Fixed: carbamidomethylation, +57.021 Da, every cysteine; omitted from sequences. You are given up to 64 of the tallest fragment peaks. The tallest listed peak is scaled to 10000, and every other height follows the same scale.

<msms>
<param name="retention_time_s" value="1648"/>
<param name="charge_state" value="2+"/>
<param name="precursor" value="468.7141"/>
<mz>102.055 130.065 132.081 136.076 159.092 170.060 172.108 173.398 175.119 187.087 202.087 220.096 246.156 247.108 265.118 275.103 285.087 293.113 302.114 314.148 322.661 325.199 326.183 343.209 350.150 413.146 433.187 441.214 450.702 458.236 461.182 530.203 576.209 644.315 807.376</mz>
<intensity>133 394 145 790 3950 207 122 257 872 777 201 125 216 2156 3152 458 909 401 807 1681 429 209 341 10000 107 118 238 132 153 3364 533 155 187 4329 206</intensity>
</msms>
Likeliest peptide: EYWDPAR [99%]
Modified residues: none
Elemental formula: C43H57N11O13
Calculated monoisotopic mass: 935.4137 Da
Mass error: -0.1 ppm
Cleavages seen: 6 of 6
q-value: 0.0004
From protein: p-aminobenzoate N-oxygenase AurF (FEAC_14740, A0A0D8FUP8)
Location: 45-51
Neutral mass: 935.414 Da
Order taken from the database: none
Peak identities:
102.055	a_1
136.076	immonium Y
159.092	immonium W
175.119	y_1
246.156	y_2
265.118	a_2
275.103	b_2-H2O
293.113	b_2
302.114	int WD
314.148	y_5-NH3++
322.661	y_5++
325.199	y_3-H2O
326.183	y_3-NH3
343.209	y_3
350.150	int YW
441.214	y_4-NH3
458.236	y_4
461.182	b_3-H2O
576.209	b_4-H2O
644.315	y_5
807.376	y_6

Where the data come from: The sample was taken from Ferrimicrobium acidiphilum DSM 19497. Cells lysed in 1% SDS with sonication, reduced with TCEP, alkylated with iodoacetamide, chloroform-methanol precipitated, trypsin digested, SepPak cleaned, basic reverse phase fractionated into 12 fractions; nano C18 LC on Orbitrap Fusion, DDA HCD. Sample details: run type: fraction series; strain: DSM 19497; material: cells; fraction: basic reverse phase fraction 04. The proteins had been digested by trypsin. Instrument = Orbitrap Fusion; fragmentation = HCD.